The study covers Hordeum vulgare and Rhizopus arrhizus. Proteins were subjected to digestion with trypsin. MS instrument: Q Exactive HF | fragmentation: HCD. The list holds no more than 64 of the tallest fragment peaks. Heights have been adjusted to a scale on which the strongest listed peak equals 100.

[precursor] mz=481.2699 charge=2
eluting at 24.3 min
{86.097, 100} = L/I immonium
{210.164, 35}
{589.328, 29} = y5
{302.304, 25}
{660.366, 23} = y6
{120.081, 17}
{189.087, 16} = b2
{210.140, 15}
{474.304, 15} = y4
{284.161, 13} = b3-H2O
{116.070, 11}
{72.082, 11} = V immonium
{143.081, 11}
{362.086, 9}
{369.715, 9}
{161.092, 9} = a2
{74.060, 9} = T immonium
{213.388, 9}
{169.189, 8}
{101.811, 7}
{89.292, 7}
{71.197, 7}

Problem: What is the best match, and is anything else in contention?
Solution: {"STLADVVTR": "high, 99%"}

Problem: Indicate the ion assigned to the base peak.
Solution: m/z 86.097 is labelled L/I immonium, which refers to the immonium ion of leucine or isoleucine.

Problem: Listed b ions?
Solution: b2.